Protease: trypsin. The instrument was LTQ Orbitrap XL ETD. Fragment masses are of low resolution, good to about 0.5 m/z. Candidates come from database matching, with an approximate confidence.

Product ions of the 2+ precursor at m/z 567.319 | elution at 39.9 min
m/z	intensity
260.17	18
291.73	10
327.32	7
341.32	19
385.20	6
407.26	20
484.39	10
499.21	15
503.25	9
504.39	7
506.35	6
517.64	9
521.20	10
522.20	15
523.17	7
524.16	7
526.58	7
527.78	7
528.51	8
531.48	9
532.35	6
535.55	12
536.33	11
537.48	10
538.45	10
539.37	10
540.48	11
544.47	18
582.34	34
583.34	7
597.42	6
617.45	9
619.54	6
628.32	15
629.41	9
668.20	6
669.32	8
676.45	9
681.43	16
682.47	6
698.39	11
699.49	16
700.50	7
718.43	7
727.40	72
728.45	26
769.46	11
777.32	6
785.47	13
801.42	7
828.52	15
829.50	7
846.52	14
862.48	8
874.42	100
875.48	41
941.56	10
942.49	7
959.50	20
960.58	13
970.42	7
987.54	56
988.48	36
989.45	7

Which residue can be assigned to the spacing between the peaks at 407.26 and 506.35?
The two peaks differ by 99.09; this matches valine (V), residue mass 99.07.

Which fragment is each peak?
260.17 y2
407.26 y3
506.35 y4
862.48 y7
499.21 b4
628.32 b5
727.40 b6
874.42 b7
987.54 b8
970.42 b8-NH3
959.50 y8-H2O or a8
728.45 b6 isotope
875.48 b7 isotope
988.48 b8 isotope

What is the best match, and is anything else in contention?
RDVQT[Formyl]VFLK, probable, 90%

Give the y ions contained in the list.
y2, y3, y4 and y7.

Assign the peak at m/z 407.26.
Peak at m/z 407.26, assigned y3: the last 3 residues (FLK), charge 1+.

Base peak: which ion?
m/z 874.42 is assigned as b7, that is, the first 7 residues (RDVQTVF), charge 1+.

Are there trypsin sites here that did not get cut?
1, after R1.